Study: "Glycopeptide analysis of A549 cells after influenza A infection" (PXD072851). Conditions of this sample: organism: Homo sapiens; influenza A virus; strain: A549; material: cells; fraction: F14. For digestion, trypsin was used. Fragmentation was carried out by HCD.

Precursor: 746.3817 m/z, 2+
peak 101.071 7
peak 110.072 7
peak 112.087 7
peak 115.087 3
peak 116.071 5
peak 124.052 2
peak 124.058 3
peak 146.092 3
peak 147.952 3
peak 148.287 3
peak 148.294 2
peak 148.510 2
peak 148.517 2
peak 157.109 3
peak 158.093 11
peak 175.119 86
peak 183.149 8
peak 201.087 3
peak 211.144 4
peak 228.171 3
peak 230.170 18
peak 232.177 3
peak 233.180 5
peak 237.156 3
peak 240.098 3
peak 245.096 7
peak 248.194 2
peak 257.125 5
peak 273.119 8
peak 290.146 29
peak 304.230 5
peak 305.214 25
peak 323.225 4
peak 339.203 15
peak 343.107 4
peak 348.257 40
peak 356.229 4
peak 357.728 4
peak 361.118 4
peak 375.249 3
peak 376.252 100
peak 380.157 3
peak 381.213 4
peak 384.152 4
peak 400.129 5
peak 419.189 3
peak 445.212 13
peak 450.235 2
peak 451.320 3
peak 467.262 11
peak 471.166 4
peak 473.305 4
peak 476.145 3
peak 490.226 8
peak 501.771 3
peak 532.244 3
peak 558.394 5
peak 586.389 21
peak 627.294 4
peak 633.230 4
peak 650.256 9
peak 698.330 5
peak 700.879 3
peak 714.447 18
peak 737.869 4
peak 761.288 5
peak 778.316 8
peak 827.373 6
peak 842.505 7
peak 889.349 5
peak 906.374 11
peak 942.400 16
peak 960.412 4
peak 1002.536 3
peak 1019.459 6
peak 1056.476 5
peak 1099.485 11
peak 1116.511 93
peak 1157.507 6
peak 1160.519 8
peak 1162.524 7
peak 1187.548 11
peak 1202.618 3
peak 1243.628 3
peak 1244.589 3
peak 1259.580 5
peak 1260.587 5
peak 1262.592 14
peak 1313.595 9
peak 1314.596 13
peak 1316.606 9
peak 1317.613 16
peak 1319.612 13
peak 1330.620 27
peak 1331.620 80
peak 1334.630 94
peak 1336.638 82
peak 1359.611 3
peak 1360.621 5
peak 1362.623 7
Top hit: (+304.21)-APLQQC(+57.02)AEDR [99%]
PTMs: a TMTpro tag on the N-terminus and carbamidomethylation on C6
Calculated monoisotopic mass: 1490.7472 Da
Error: +1.1 ppm
Intensity explained: 51%
Cleavages seen: 9 of 9
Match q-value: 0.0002
Source protein: Condensin complex subunit 2 (NCAPH, Q15003)
Position in protein: 304-313
Taxon: Homo sapiens
Precursor neutral mass: 1490.749 Da
Peaks accounted for: 175.119 = y1, 290.146 = y2, 419.189 = y3, 490.226 = y4, 650.256 = y5, 778.316 = y6, 906.374 = y7, 1019.459 = y8, 1116.511 = y9, 376.252 = b1, 473.305 = b2, 586.389 = b3, 714.447 = b4, 842.505 = b5, 1002.536 = b6, 1202.618 = b8, 157.109 = y1-18, 158.093 = y1-17, 273.119 = y2-17, 633.230 = y5-17, 761.288 = y6-17, 889.349 = y7-17, 1099.485 = y9-17, 348.257 = a1, 558.394 = a3, 737.869 = parent-17^2+, 183.149 = internal PL-28, 201.087 = internal AE, 211.144 = internal PL, 257.125 = internal QQ, 339.203 = internal PLQ, 343.107 = internal C(+57.02)AE-18, 361.118 = internal C(+57.02)AE, 467.262 = internal PLQQ, 476.145 = internal C(+57.02)AED, 627.294 = internal PLQQC(+57.02), 698.330 = internal PLQQC(+57.02)A, 101.071 = imm Q, 112.087 = imm R-17, 305.214 = tag ion